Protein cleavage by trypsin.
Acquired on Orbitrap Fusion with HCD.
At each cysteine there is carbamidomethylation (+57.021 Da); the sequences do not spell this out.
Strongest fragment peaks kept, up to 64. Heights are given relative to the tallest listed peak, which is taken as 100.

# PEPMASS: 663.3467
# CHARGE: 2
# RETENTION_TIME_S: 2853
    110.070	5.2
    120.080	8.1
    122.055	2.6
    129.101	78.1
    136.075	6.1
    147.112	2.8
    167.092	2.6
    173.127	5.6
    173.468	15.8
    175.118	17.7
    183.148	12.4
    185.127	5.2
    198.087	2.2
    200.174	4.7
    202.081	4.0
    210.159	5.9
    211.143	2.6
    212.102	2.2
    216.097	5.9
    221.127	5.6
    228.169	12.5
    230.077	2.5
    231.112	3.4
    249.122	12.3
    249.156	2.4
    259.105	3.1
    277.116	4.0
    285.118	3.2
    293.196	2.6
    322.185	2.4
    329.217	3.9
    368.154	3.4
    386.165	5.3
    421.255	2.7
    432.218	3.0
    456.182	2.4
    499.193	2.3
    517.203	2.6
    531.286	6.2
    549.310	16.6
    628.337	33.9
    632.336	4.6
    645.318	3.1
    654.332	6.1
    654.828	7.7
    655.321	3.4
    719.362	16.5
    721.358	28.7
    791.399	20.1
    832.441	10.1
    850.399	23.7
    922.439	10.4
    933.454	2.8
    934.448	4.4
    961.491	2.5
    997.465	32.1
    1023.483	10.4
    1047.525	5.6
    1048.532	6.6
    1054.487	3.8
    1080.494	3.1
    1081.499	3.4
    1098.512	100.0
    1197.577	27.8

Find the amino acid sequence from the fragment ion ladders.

The uncharged mass of the precursor at m/z 663.3467 (2+) is 1324.679 Da.

y fragments, read from the C-terminus, starting with one water and one proton (19.018):
y1 175.118: +156.100 = R
y2 322.185: +147.067 = F
y3 421.255: +99.070 = V
y4 549.310: +128.055 = Q
y6 721.358: +172.048 = a gap, perhaps D + G
y7 850.399: +129.041 = E
y8 997.465: +147.066 = F
y9 1098.512: +101.047 = T
y10 1197.577: +99.065 = V
Step from the final y ion to the whole peptide (MH+): 128.11 = K

b ladder from the N-terminus, baseline proton = 1.007:
b2 228.169: +227.162 = a gap, perhaps K + V
b3 329.217: +101.048 = T

Sequence with mass gaps: KVTFE<gap 172.048>QVFR.

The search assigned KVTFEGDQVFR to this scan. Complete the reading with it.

- GD: calculated 172.048, observed 172.048
Calculated mass 1324.678 Da; observed 1324.679 Da.

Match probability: 0.99
Labelled peaks: 175.118 -> y1 +R | 322.185 -> y2 +F | 421.255 -> y3 +V | 549.310 -> y4 +Q | 721.358 -> y6 +GD | 850.399 -> y7 +E | 997.465 -> y8 +F | 1098.512 -> y9 +T | 1197.577 -> y10 +V | 228.169 -> b2 +KV | 329.217 -> b3 +T | 1080.494 -> y9-H2O | 210.159 -> b2-H2O | 211.143 -> b2-NH3 | 645.318 -> b6-NH3 | 200.174 -> a2 | 654.332 -> precursor-H2O(2+) | 654.828 -> precursor-NH3(2+) | 221.127 -> int(TF-CO) | 231.112 -> int(TF-H2O) | 249.122 -> int(TF) | 259.105 -> int(FE-H2O) | 277.116 -> int(FE) | 120.080 -> imm. F | 1081.499 -> y9-H2O M+1